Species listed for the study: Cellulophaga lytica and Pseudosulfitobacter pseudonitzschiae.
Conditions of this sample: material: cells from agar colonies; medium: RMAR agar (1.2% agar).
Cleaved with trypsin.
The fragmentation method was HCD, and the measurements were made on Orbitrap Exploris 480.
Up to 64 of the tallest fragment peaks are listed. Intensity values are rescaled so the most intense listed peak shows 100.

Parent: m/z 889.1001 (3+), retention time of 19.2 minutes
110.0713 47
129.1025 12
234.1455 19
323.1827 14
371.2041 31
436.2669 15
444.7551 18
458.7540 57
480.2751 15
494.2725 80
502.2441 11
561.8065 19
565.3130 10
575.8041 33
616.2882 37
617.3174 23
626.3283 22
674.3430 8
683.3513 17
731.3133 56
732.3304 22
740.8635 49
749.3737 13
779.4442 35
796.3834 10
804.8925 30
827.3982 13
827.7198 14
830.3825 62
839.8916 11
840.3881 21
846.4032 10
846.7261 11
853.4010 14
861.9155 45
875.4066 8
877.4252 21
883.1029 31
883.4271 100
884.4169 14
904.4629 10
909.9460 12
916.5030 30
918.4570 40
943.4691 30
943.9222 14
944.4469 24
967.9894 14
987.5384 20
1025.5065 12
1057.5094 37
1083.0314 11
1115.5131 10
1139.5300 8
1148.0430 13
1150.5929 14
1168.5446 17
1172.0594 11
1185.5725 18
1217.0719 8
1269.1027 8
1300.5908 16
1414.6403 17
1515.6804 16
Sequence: KGHLETIHAYTNDQNLVDNMHSK
Conf.: almost certain
Other possibilities: n/a
Modifications: none
Formula: C113H177N35O38S
Mass error: +2.6 ppm
Bonds covered: 20 of 22
Taxon: Cellulophaga lytica
Assignments:
110.0713 47 immonium H
129.1025 12 y(1)-H2O
234.1455 19 y(2)
323.1827 14 b(3)
371.2041 31 y(3)
436.2669 15 b(4)
444.7551 18 ?
458.7540 57 b(8)++
480.2751 15 ?
494.2725 80 b(9)++
502.2441 11 y(4)
561.8065 19 ?
565.3130 10 b(5)
575.8041 33 b(10)++
616.2882 37 y(5)
617.3174 23 b(11)-H2O++
626.3283 22 b(11)++
674.3430 8 b(12)-H2O++
683.3513 17 b(12)++
731.3133 56 y(6)
732.3304 22 ?
740.8635 49 b(13)++
749.3737 13 ?
779.4442 35 b(7)
796.3834 10 b(14)-NH3++
804.8925 30 b(14)++
827.3982 13 y(21)+++
827.7198 14 ?
830.3825 62 y(7)
839.8916 11 ?
840.3881 21 ?
846.4032 10 y(22)+++
846.7261 11 ?
853.4010 14 b(15)-NH3++
861.9155 45 b(15)++
875.4066 8 y(15)++
877.4252 21 ?
883.1029 31 parent-H2O+++
883.4271 100 parent-NH3+++
884.4169 14 ?
904.4629 10 ?
909.9460 12 b(16)-NH3++
916.5030 30 b(8)
918.4570 40 b(16)++
943.4691 30 y(8)
943.9222 14 y(16)++
944.4469 24 ?
967.9894 14 b(17)++
987.5384 20 b(9)
1025.5065 12 b(18)++
1057.5094 37 y(9)
1083.0314 11 ?
1115.5131 10 y(19)++
1139.5300 8 b(20)-NH3++
1148.0430 13 b(20)++
1150.5929 14 b(10)
1168.5446 17 y(10)-NH3
1172.0594 11 y(20)++
1185.5725 18 y(10)
1217.0719 8 ?
1269.1027 8 y(22)++
1300.5908 16 y(11)
1414.6403 17 y(12)
1515.6804 16 y(13)